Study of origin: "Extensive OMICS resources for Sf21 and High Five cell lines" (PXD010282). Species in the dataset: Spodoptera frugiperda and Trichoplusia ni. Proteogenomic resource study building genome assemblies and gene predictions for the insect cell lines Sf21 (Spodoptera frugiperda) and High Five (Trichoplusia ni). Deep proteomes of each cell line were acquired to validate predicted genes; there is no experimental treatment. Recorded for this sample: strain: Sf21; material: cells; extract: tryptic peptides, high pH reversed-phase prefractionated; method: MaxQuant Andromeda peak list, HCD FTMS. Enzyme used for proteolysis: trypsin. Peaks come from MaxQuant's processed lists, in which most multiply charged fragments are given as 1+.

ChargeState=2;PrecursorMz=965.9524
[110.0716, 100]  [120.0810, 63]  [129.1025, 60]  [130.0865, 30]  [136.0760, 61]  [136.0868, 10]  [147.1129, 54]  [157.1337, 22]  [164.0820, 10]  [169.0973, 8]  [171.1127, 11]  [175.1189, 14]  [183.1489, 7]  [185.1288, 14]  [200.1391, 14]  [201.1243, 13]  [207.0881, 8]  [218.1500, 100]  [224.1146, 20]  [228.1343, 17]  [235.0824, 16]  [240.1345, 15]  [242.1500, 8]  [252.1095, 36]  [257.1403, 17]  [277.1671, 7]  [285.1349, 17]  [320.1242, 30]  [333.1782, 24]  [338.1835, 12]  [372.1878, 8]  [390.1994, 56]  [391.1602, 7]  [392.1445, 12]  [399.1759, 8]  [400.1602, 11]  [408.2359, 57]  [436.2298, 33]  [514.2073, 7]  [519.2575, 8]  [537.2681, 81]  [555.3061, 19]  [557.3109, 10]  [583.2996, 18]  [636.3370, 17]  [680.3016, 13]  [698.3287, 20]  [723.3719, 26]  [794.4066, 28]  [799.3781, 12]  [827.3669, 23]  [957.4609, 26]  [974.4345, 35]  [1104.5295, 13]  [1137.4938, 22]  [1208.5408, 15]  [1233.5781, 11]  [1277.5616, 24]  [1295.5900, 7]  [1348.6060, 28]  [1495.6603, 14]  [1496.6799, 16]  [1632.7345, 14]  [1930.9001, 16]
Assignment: ALNHFDEFYASVFGDAK (confidence 0.99)
Modifications: none
Elemental formula: C90H123N21O27
Monoisotopic mass: 1929.8897 Da
Mass error: +0.3 ppm
Explained intensity: 89%
Observed mass: 1929.890 Da
Order taken from the database: A1-L2
Assignments: 110.07 is immonium H; 120.08 is immonium F; 129.10 is y1-H2O; 130.09 is y1-NH3; 136.08 is immonium Y; 147.11 is y1; 157.13 is a2; 185.13 is b2; 200.14 is y2-H2O; 201.12 is y2-NH3; 218.15 is y2; 224.11 is internal-NH-CO; 228.13 is internal-LN; 252.11 is internal-NH; 257.14 is internal-HF-CO; 285.13 is internal-HF; 320.12 is internal-FGD; 333.18 is y3; 372.19 is y4-H2O; 390.20 is y4; 391.16 is internal-FGDA; 392.14 is internal-FDE; 399.18 is internal-NHF; 400.16 is internal-HFD; 408.24 is a4; 436.23 is b4; 514.21 is internal-NHFD; 519.26 is y5-H2O; 537.27 is y5; 555.31 is a5; 583.30 is b5; 636.34 is y6; 698.33 is b6; 723.37 is y7; 794.41 is y8; 799.38 is a7; 827.37 is b7; 957.46 is y9; 974.43 is b8; 1104.53 is y10; 1137.49 is b9; 1208.54 is b10; 1233.58 is y11; 1277.56 is b11-H2O; 1348.61 is y12; 1495.66 is y13; 1632.73 is y14; 1930.90 is precursor